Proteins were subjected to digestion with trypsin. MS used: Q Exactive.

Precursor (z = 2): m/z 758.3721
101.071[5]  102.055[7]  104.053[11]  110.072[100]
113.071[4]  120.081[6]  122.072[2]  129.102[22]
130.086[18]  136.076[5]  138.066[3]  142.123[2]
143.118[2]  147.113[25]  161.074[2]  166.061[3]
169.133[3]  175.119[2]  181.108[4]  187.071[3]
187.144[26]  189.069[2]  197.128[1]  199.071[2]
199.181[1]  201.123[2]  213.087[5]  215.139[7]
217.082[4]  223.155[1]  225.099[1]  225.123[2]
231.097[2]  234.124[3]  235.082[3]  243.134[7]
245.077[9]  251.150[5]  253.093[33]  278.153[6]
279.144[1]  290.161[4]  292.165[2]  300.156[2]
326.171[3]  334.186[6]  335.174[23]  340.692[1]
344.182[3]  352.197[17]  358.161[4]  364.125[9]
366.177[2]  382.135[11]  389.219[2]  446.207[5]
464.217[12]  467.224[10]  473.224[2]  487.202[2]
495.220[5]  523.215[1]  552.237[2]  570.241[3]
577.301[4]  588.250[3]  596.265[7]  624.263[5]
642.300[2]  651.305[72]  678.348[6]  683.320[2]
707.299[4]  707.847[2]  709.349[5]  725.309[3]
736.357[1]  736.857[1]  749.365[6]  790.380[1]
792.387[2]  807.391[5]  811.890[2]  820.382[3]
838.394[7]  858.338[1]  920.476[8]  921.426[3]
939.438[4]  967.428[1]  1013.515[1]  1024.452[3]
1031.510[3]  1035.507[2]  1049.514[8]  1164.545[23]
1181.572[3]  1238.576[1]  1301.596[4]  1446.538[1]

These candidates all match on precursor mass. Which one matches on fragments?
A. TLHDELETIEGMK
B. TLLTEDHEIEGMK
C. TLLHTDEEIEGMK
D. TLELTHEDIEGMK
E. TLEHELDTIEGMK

It's A: TLHDELETIEGMK.

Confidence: 0.99
Peak identities:
147.113	y1
278.153	y2
335.174	y3
464.217	y4
577.301	y5
678.348	y6
807.391	y7
920.476	y8
1049.514	y9
1164.545	y10
1301.596	y11
651.305	y11²⁺
707.847	y12²⁺
215.139	b2
352.197	b3
467.224	b4
596.265	b5
709.349	b6
838.394	b7
939.438	b8
1181.572	b10
129.102	y1-H2O
130.086	y1-NH3
446.207	y4-H2O
1031.510	y9-H2O
642.300	y11-H2O²⁺
197.128	b2-H2O
334.186	b3-H2O
820.382	b7-H2O
921.426	b8-H2O
187.144	a2
749.365	parent-H2O²⁺
161.074	internal GM-CO
187.071	internal EG
189.069	internal GM
213.087	internal ET-H2O
217.082	internal DE-CO
223.155	internal LH-CO
225.099	internal HD-CO
225.123	internal EL-H2O
231.097	internal ET
243.134	internal EL
245.077	internal DE
251.150	internal LH
253.093	internal HD
300.156	internal IEG
326.171	internal LET-H2O
344.182	internal LET
358.161	internal DEL
364.125	internal HDE-H2O
366.177	internal LHD
382.135	internal HDE
473.224	internal ELET
487.202	internal DELE
495.220	internal LHDE
102.055	E immonium
104.053	M immonium
110.072	H immonium